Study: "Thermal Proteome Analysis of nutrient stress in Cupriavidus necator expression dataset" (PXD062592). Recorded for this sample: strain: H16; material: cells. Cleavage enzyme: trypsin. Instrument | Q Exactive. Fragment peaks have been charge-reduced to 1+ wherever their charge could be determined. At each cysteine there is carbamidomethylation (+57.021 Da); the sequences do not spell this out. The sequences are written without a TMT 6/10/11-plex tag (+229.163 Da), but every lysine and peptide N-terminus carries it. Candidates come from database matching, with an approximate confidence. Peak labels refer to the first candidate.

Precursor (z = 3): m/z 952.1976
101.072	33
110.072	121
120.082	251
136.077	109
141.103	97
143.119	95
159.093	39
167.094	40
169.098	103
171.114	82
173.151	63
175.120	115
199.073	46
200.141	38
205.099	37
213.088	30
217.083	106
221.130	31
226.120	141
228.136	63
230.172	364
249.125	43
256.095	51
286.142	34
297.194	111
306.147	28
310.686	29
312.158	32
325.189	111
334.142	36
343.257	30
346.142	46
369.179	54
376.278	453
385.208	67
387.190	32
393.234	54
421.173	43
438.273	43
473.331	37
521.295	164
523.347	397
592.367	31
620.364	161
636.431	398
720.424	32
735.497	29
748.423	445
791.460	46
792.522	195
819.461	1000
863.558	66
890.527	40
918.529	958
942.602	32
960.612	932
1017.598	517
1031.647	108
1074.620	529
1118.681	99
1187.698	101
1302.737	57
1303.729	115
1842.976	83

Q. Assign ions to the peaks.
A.
101.072,immonium Q
120.082,immonium F
136.077,immonium Y
141.103,int AP-CO
143.119,int AV-CO
169.098,int AP
171.114,int AV
199.073,int DT-H2O
200.141,int QV-CO
205.099,int FG
217.083,int DT
221.130,int TF-CO
226.120,int PAG
228.136,int QV
230.172,whole tag
249.125,int TF
286.142,int GID
306.147,int TFG
325.189,int PAGV
334.142,int FGE
376.278,y1
385.208,int VGID
387.190,int GIDT
393.234,b1
421.173,int DTFG
438.273,int PAGVL
521.295,b2
523.347,y2
592.367,a3
620.364,b3
636.431,y3
720.424,a4
735.497,y4
748.423,b4
791.460,a5
792.522,y5
819.461,b5
863.558,y6
918.529,b6
960.612,y7
1017.598,b7
1031.647,y8
1074.620,b8
1118.681,y9
1187.698,b9
1302.737,b10

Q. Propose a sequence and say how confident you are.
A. YQVQAVVGIDTFGESAPAGVLFK
Est. probability: 0.99

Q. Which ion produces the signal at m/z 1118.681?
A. m/z: 1118.681 | Ion: y9 | Description: the last 9 residues (SAPAGVLFK), charge 1+

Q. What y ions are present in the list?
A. y1, y2, y3, y4, y5, y6, y7, y8 and y9.